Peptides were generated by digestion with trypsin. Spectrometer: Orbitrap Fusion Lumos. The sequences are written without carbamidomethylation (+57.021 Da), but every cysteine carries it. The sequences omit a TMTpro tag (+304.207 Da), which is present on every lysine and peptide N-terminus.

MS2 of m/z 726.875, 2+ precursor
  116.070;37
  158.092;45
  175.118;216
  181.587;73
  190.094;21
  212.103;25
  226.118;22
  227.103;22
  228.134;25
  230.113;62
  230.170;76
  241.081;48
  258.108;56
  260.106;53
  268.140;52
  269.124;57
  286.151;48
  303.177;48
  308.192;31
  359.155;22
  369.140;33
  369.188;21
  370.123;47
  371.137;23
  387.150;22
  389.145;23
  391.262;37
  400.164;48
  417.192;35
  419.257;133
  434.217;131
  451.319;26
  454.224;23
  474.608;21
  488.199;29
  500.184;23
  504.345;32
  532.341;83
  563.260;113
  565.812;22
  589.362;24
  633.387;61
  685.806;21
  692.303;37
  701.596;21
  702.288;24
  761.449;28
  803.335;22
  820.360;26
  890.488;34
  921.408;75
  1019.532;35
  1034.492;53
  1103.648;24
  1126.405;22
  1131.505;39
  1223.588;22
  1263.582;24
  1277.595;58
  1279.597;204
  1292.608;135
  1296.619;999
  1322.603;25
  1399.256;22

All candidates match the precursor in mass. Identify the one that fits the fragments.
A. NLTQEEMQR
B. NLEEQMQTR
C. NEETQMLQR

A; NLTQEEMQR. Ion matches (b and y): 14 for A, 6 for B and 4 for C.

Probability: 0.99
Peaks accounted for: y1-NH3 158.09 | y1 175.12 | y2-NH3 286.15 | y2 303.18 | int. TQE 359.16 | int. QEE-H2O 369.14 | int. QEE 387.15 | a1 391.26 | y3-NH3 417.19 | b1 419.26 | y3 434.22 | int. TQEE 488.20 | a2 504.35 | b2 532.34 | y4 563.26 | b3 633.39 | y5 692.30 | b4 761.45 | y6-NH3 803.34 | y6 820.36 | b5 890.49 | y7 921.41 | b6 1019.53 | y8 1034.49